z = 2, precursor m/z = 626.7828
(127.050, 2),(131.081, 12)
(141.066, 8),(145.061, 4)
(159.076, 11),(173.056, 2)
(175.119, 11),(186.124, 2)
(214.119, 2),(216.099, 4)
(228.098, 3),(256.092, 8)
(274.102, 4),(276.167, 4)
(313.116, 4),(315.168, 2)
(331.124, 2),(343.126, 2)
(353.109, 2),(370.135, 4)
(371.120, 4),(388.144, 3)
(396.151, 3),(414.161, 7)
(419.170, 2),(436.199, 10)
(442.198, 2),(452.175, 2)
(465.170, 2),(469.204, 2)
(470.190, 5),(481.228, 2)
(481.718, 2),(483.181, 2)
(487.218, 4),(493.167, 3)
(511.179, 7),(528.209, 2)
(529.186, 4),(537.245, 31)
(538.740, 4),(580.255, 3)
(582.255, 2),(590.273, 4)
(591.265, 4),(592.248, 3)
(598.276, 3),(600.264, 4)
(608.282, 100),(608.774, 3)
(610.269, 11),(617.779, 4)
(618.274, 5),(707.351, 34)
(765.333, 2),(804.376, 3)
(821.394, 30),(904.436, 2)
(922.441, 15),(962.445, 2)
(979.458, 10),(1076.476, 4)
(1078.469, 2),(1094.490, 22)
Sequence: GTDGTNVATC[Carbamidomethyl]TR - firm
Modifications: carbamidomethylation on C10
Formula: C47H81N17O21S
Matched intensity: 82%
Cleavages seen: 11 of 11
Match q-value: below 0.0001
Neutral mass: 1251.551 Da
Peaks accounted for:
131.081	a2
141.066	b2-H2O
145.061	DG-CO internal
159.076	b2
173.056	DG internal
175.119	y1
186.124	NV-CO internal
214.119	NV internal
216.099	TN internal
256.092	b3-H2O
274.102	b3
276.167	y2
313.116	b4-H2O
315.168	TNV internal
331.124	b4
388.144	DGTN internal
414.161	b5-H2O
419.170	y3-NH3
436.199	y3
481.228	y9-H2O++
481.718	y9-NH3++
528.209	b6-H2O
529.186	b6-NH3
537.245	y4
538.740	y10-H2O++
590.273	y5-H2O
598.276	y11++
608.282	y5
617.779	prec-H2O++
618.274	prec-NH3++
707.351	y6
821.394	y7
904.436	y8-H2O
922.441	y8
962.445	y9-NH3
979.458	y9
1076.476	y10-H2O
1094.490	y10

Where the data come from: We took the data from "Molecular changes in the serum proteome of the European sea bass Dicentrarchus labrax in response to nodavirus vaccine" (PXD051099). Sample from Dicentrarchus labrax. Sample conditions: material: blood serum. Protease used: trypsin. Acquisition was done on Orbitrap Exploris 480.